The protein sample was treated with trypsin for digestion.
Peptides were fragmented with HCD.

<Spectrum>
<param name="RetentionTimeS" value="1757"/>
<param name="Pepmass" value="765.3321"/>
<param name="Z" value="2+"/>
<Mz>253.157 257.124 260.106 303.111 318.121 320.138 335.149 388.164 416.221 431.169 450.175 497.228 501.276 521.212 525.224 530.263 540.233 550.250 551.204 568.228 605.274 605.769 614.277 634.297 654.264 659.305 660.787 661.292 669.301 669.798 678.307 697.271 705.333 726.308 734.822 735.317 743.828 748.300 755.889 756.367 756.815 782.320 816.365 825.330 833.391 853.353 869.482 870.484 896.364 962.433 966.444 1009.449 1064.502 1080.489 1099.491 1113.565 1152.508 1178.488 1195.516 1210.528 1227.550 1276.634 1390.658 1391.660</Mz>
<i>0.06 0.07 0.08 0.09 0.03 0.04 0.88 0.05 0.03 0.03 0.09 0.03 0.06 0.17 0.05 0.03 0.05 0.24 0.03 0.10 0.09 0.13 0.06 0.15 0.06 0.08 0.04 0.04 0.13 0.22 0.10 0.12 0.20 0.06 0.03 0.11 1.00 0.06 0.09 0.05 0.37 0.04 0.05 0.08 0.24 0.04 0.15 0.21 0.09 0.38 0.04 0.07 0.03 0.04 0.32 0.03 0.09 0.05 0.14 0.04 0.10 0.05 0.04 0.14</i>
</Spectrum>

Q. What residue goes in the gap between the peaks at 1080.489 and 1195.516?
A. The interval measures 115.027 and matches aspartate (D), residue mass 115.027.

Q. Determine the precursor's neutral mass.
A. The neutral mass is 1528.650 Da, from (m/z − 1.00728) × 2.

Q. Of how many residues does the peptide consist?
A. 12 amino acid residues.

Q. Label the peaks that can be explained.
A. 335.15 y2 +C[Carbamidomethyl]R, 450.18 y3 +D, 521.21 y4 +A, 634.30 y5 +L, 705.33 y6 +A, 833.39 y7 +Q, 962.43 y8 +E, 1099.49 y9 +H, 550.25 y9++, 1227.55 y10 +Q, 614.28 y10++, 678.31 y11++ +Q, 303.11 b2 +[Carbamyl]-MQ, 431.17 b3 +Q, 568.23 b4 +H, 697.27 b5 +E, 825.33 b6 +Q, 896.36 b7 +A, 1009.45 b8 +L, 1080.49 b9 +A, 1195.52 b10 +D, 318.12 y2-NH3, 816.37 y7-NH3, 1210.53 y10-NH3, 605.27 y10-H2O++, 605.77 y10-NH3++, 669.30 y11-H2O++, 669.80 y11-NH3++, 551.20 b4-NH3, 1178.49 b10-NH3, 540.23 a4, 756.82 precursor-NH3++, 257.12 QQ internal

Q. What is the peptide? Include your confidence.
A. [Carbamyl]-MQQHEQALADC[Carbamidomethyl]R [secure, 99%]